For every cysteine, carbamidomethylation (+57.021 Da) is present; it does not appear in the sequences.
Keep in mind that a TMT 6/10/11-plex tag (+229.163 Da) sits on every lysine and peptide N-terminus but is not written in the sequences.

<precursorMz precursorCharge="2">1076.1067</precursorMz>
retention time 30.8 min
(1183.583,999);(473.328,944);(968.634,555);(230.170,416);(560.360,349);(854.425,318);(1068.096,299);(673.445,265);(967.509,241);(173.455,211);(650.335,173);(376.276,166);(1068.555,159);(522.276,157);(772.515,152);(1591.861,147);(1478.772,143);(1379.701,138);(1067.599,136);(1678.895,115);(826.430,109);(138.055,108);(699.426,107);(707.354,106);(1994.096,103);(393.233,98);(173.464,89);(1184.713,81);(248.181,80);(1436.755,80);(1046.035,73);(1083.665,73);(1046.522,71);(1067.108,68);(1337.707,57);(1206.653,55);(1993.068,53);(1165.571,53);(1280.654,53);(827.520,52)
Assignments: y1 +K = 376.276, y2 +P = 473.328, y3 +S = 560.360, y4 +L = 673.445, y5 +V = 772.515, y7 +PV = 968.634, y8 +D = 1083.665, y9 +T = 1184.713, b1 +Y = 393.233, b2 +E = 522.276, b3 +Q = 650.335, b4 +G = 707.354, b5 +F = 854.425, b6 +I = 967.509, b7 +T = 1068.555, b8 +D = 1183.583, b10 +PV = 1379.701, b11 +V = 1478.772, b12 +L = 1591.861, b13 +S = 1678.895, b8-H2O = 1165.571, a5 = 826.430, precursor-H2O++ = 1067.108, precursor-NH3++ = 1067.599, tag ion = 230.170, precursor-NH3++ M+1 = 1068.096
Putative peptide: YEQGFITDPVVLSPK
Match probability: 0.99
Mods: only the fixed ones | Elemental formula: C95[13C]8H161N19[15N]2O28 | Backbone bonds with an ion: 13 of 14 | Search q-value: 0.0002 | Protein match: Inosine-5'-monophosphate dehydrogenase 2 (IMPDH2, P12268) | Measured neutral mass: 2150.199 Da | Stretches of unproven order: P9-V10

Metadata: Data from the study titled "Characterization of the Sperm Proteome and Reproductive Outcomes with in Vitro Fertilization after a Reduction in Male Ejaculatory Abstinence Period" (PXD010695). Organism(s): Homo sapiens. Sample details: material: sperm from semen; clinical group: normal. Cleavage enzyme: trypsin. Data were collected with HCD fragmentation on Orbitrap Fusion.